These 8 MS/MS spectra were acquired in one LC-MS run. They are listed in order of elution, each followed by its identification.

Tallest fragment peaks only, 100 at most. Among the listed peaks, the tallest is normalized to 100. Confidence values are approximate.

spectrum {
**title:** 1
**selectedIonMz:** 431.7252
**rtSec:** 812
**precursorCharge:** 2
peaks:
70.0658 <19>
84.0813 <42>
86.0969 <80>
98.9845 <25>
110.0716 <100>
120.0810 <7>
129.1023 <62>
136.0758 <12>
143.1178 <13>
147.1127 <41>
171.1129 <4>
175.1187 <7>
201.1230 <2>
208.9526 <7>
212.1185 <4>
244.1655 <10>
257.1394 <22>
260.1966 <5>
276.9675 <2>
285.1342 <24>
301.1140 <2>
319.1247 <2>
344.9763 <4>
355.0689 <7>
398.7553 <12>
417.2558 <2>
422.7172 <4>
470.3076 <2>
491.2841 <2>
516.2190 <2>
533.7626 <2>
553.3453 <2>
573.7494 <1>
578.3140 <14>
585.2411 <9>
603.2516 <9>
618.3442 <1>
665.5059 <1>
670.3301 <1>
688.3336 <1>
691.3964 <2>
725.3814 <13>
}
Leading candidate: HFSSGSIK, probability 0.99
Calculated monoisotopic mass: 861.4345 Da; Intensity explained: 75%; Bonds covered: 6 of 7; Protein's organism: Capra hircus
Ions assigned:
mz,ion
84.0813,immonium K-NH3
86.0969,immonium L/I
110.0716,immonium H
120.0810,immonium F
129.1023,y1-H2O
147.1127,y1
201.1230,internal-SI
257.1394,a2
260.1966,y2
285.1342,b2
319.1247,internal-SSGS
422.7172,p-H2O 2+
491.2841,y5
516.2190,b5
578.3140,y6
585.2411,b6-H2O
603.2516,b6
725.3814,y7

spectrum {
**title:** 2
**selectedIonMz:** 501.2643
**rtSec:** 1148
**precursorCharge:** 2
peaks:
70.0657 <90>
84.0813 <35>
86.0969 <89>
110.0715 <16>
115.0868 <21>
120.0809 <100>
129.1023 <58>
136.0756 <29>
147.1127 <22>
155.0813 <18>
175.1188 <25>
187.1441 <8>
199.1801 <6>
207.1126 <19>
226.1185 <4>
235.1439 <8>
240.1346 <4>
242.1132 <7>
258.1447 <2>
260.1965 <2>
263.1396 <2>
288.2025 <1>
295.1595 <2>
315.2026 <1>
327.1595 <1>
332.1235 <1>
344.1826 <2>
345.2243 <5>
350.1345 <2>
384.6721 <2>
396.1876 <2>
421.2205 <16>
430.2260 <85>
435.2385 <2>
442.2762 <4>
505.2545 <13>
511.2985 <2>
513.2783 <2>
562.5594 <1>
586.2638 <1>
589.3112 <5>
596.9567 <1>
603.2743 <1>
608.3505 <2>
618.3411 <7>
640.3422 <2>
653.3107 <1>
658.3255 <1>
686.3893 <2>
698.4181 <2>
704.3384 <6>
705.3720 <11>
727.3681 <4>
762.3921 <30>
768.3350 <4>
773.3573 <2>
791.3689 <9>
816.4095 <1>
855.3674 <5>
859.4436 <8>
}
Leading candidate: AAPGSLC(cam)AVR, probability 0.99
Calculated monoisotopic mass: 1000.5124 Da; Intensity explained: 54%; Bonds covered: 7 of 9
Ions assigned:
mz,ion
70.0657,immonium P
86.0969,immonium L/I
115.0868,a2
155.0813,internal-PG
175.1188,y1
226.1185,internal-APG
240.1346,b3
242.1132,internal-PGS
258.1447,internal-GSL
344.1826,y6-H2O 2+
345.2243,y3
421.2205,y8-H2O 2+
430.2260,y8 2+
505.2545,y4
586.2638,internal-PGSLC(cam)A
618.3411,y5
705.3720,y6
762.3921,y7
859.4436,y8

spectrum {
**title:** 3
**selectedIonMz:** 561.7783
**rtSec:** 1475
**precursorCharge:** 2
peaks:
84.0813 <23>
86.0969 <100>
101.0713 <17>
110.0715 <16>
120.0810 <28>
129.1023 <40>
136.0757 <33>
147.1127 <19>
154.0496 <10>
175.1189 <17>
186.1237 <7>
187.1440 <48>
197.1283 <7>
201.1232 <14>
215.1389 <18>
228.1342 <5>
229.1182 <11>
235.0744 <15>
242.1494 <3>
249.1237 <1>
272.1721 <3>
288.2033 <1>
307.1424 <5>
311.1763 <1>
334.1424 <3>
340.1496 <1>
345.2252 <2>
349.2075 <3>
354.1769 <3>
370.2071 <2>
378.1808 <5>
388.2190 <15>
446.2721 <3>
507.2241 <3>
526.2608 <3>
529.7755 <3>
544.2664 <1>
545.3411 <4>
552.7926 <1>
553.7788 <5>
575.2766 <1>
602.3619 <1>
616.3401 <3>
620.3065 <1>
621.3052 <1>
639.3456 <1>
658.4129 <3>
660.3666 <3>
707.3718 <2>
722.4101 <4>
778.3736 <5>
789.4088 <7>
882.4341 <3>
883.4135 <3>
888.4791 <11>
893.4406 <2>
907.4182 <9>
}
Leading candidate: SM(ox)VEDVTGLR, probability 0.99
Calculated monoisotopic mass: 1121.5387 Da; Intensity explained: 30%; Bonds covered: 8 of 9
Ions assigned:
mz,ion
86.0969,immonium L/I
175.1189,y1
235.0744,b2
288.2033,y2
334.1424,b3
345.2252,y3
446.2721,y4
529.7755,p-CH4SO 2+
545.3411,y5
660.3666,y6
789.4088,y7
888.4791,y8

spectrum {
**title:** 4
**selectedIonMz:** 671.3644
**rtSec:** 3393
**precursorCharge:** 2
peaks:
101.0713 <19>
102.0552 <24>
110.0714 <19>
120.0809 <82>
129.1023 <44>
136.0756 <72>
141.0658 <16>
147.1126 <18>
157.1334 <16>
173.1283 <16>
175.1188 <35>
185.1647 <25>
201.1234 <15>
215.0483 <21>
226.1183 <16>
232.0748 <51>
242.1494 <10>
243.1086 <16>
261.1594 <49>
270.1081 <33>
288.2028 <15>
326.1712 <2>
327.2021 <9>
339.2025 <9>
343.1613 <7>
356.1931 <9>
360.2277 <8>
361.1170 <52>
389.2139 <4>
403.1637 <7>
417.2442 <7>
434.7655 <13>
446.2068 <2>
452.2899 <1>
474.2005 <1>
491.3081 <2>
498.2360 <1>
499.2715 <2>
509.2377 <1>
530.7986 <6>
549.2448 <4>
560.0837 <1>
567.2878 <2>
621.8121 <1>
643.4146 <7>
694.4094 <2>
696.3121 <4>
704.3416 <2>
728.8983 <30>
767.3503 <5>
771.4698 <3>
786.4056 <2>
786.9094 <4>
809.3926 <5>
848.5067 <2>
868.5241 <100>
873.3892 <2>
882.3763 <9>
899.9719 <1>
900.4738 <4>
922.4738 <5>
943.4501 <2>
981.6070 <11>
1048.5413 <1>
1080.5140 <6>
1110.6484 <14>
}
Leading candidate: AC(cam)ELPQIIELR, probability 0.99
Calculated monoisotopic mass: 1340.7122 Da; Intensity explained: 38%; Bonds covered: 8 of 10; Protein's organism: Capra hircus
Ions assigned:
mz,ion
101.0713,immonium Q
102.0552,immonium E
175.1188,y1
232.0748,b2
288.2028,y2
339.2025,internal-LPQ
361.1170,b3
403.1637,internal-C(cam)EL
417.2442,y3
434.7655,y7 2+
446.2068,a4
474.2005,b4
491.3081,y8 2+
643.4146,y5
694.4094,internal-PQIIEL
771.4698,y6
868.5241,y7
981.6070,y8
1110.6484,y9

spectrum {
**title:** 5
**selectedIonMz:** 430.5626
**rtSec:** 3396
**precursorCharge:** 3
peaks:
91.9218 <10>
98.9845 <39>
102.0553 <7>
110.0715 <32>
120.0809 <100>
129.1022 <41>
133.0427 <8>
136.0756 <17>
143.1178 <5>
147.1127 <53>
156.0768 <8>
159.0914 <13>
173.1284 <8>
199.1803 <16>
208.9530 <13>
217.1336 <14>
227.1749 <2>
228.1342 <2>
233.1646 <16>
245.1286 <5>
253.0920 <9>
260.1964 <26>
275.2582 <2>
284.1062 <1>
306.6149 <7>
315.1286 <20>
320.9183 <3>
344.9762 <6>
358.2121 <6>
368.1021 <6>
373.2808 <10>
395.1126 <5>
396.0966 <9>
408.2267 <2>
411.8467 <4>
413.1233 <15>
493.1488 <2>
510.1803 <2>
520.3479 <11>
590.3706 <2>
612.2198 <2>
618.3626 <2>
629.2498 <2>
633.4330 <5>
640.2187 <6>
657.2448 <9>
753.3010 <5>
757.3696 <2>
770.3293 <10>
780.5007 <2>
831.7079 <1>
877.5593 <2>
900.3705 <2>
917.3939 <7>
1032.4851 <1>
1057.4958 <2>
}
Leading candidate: C(cam)DHPFLFLIK, probability 0.99
Calculated monoisotopic mass: 1288.6638 Da; Intensity explained: 64%; Bonds covered: 7 of 9
Ions assigned:
mz,ion
110.0715,immonium H
120.0809,immonium F
129.1022,y1-H2O
133.0427,a1
147.1127,y1
199.1803,internal-LI-CO
217.1336,internal-PF-CO
227.1749,internal-LI
245.1286,internal-PF
253.0920,internal-DH
260.1964,y2
358.2121,internal-PFL
373.2808,y3
395.1126,b3-H2O
408.2267,internal-FLF
413.1233,b3
510.1803,b4
520.3479,y4
618.3626,internal-PFLFL
629.2498,a5
633.4330,y5
657.2448,b5
770.3293,b6
780.5007,y6
877.5593,y7
917.3939,b7

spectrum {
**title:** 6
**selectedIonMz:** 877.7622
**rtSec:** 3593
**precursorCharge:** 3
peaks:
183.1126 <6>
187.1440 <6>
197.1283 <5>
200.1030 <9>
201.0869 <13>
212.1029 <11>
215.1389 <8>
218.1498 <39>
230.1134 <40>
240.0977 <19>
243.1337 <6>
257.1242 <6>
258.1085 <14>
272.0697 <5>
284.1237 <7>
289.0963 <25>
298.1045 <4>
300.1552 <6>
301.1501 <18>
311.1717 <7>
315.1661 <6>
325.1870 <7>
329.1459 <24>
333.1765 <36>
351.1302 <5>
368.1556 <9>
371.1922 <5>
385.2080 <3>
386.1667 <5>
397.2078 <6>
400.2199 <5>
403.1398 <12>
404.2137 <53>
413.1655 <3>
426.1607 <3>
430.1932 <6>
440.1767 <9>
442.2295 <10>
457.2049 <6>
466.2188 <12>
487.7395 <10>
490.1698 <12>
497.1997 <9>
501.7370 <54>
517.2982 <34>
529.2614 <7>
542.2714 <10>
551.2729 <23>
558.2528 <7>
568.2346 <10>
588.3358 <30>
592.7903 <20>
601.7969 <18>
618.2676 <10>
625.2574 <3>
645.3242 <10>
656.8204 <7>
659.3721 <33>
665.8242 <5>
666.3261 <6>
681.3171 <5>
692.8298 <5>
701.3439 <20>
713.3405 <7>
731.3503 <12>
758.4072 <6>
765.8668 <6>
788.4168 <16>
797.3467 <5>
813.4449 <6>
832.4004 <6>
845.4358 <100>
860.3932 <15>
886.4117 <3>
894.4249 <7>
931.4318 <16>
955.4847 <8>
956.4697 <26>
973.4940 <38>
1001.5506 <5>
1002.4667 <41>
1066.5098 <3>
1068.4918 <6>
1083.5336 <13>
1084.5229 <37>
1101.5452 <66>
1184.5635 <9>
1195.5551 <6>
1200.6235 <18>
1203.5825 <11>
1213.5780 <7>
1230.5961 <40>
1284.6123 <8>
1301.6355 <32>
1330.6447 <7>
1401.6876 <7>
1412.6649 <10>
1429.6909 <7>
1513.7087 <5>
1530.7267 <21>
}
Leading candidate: C(cam)QNSKLEAAVTQAEQQGEAALADAK, probability 0.99
Calculated monoisotopic mass: 2630.2606 Da; Intensity explained: 83%; Bonds covered: 22 of 24
Ions assigned:
mz,ion
200.1030,internal-QA
201.0869,internal-EA
212.1029,internal-TQ-H2O
215.1389,internal-LE-CO
218.1498,y2
230.1134,internal-TQ
240.0977,internal-EQ-H2O
243.1337,internal-LE
257.1242,internal-QQ
258.1085,internal-EQ
272.0697,b2-NH3
289.0963,b2
300.1552,internal-LAD
301.1501,internal-TQA
315.1661,y3-H2O
329.1459,internal-QAE
333.1765,y3
368.1556,internal-EQQ-H2O
371.1922,internal-EAAV
385.2080,internal-LEAA
386.1667,internal-EQQ
400.2199,internal-AVTQ
403.1398,b3
404.2137,y4
430.1932,internal-TQAE
457.2049,internal-QAEQ
466.2188,b8 2+
490.1698,b4
501.7370,b9 2+
517.2982,y5
542.2714,b10-H2O 2+
551.2729,b10 2+
588.3358,y6
592.7903,b11-H2O 2+
601.7969,b11 2+
618.2676,b5
656.8204,b12-H2O 2+
659.3721,y7
665.8242,b12 2+
666.3261,b12 2+ M+1
692.8298,b13-NH3 2+
701.3439,b13 2+
713.3405,b6-H2O
731.3503,b6
765.8668,b14 2+
788.4168,y8
832.4004,a7
845.4358,y9
860.3932,b7
931.4318,b8
955.4847,y10-H2O
956.4697,y10-NH3
973.4940,y10
1002.4667,b9
1083.5336,b10-H2O
1101.5452,b10
1184.5635,b11-H2O
1213.5780,y12-NH3
1230.5961,y12
1284.6123,y13-NH3
1301.6355,y13
1330.6447,b12
1401.6876,b13
1412.6649,y14-NH3
1429.6909,y14
1513.7087,b14-NH3
1530.7267,b14

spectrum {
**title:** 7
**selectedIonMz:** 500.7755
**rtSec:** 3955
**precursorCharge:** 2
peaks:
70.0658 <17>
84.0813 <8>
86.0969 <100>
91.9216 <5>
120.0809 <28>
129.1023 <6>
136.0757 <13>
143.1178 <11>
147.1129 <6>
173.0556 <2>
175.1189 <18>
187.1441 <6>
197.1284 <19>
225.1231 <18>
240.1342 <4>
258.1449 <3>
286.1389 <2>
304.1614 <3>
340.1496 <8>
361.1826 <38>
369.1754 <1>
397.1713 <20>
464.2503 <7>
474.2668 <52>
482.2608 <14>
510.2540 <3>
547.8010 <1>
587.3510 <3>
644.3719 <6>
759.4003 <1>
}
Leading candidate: QLDGILGER, probability 0.99
Calculated monoisotopic mass: 999.5349 Da; Intensity explained: 65%; Bonds covered: 7 of 8
Ions assigned:
mz,ion
86.0969,immonium L/I
173.0556,internal-DG
175.1189,y1
225.1231,b2-NH3
286.1389,internal-LDG
304.1614,y2
340.1496,b3-NH3
361.1826,y3
397.1713,b4-NH3
474.2668,y4
510.2540,b5-NH3
587.3510,y5
644.3719,y6
759.4003,y7

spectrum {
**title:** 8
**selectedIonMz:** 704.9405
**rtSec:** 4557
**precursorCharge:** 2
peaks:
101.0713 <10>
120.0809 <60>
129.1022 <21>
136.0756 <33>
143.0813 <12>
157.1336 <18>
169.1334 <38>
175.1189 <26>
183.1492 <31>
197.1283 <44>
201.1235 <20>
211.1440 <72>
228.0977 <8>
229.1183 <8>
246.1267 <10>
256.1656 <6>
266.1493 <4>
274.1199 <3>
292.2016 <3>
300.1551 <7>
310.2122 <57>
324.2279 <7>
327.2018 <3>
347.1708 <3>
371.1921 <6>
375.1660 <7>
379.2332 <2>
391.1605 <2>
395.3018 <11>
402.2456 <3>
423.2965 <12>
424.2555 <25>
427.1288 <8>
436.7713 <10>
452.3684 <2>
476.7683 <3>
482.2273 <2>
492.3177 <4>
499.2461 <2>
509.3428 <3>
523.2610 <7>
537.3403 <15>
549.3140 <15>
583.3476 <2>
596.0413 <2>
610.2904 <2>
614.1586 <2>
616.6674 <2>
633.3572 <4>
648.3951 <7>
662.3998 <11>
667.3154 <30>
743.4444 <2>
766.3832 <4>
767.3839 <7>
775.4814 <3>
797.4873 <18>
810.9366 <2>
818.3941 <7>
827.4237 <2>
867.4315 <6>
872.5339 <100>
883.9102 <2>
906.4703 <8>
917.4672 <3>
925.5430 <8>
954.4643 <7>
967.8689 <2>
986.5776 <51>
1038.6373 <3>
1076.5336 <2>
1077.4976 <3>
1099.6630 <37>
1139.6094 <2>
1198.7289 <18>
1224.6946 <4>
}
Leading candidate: LPVLNPLIFQVR, probability 0.99
Calculated monoisotopic mass: 1407.8602 Da; Intensity explained: 67%; Bonds covered: 10 of 11; Protein's organism: Capra hircus
Ions assigned:
mz,ion
101.0713,immonium Q
120.0809,immonium F
169.1334,internal-PV-CO
175.1189,y1
183.1492,a2
197.1283,internal-PV
211.1440,b2
292.2016,b3-H2O
310.2122,b3
324.2279,internal-PLI
327.2018,internal-VLN
395.3018,a4
402.2456,y3
423.2965,b4
424.2555,internal-PVLN
436.7713,y7 2+
509.3428,a5
537.3403,b5
549.3140,y4
648.3951,y11 2+
662.3998,y5
775.4814,y6
872.5339,y7
986.5776,y8
1099.6630,y9
1198.7289,y10

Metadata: The sample analysed here came from Capra hircus. Recorded for this sample: material: rumen fluid. Digestion was done with trypsin. Mass spectrometer: Q Exactive HF.